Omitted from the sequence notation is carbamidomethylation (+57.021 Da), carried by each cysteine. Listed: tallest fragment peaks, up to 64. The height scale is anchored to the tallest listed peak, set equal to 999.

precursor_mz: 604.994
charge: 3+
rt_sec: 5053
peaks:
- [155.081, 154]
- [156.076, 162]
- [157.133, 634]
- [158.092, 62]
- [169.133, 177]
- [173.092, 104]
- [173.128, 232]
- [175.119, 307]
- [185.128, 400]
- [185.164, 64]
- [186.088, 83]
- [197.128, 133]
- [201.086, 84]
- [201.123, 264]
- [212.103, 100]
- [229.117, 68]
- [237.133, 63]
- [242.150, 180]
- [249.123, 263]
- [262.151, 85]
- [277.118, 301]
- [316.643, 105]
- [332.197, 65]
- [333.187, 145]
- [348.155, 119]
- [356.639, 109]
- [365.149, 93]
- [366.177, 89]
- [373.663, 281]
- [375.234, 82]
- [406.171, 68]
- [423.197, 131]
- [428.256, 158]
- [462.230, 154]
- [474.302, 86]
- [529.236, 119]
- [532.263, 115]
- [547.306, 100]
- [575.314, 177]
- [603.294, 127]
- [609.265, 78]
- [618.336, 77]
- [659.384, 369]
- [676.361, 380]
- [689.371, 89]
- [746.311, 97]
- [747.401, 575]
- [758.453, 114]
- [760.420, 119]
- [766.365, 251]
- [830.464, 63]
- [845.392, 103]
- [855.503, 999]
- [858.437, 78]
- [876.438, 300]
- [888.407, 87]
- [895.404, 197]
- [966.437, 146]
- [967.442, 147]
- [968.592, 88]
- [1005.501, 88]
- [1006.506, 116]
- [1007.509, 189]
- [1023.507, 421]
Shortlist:
* NPDNPAHVIPVGQVLSR	near certain, 99%
Molecular formula: C79H129N25O24; Explained intensity: 27%; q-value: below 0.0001; Protein: SGNH/GDSL hydrolase family protein (SPO0845, Q5LV57); Position in protein: 200-216; Stretches of unproven order: N1-P2, D3-A6, G12-Q13
Annotation:
* 158.092 = y1-NH3
* 175.119 = y1
* 212.103 = b2
* 262.151 = y2
* 365.149 = b7-NH3++
* 373.663 = b7++
* 375.234 = y3
* 423.197 = b8++
* 428.256 = y8++
* 474.302 = y4
* 609.265 = b6
* 659.384 = y6
* 758.453 = y7
* 845.392 = b8
* 855.503 = y8
* 968.592 = y9

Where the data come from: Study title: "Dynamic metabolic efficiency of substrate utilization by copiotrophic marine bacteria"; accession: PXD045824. The study covers Alteromonas macleodii and Ruegeria pomeroyi DSS-3. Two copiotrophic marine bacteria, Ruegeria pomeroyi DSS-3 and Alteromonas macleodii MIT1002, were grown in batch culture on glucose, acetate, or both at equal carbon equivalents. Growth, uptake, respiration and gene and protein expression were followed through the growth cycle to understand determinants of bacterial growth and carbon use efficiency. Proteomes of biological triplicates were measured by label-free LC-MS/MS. Sample details: strain: DSS-3; material: cells; medium: acetate. Digestion: trypsin. Acquired on Orbitrap Fusion.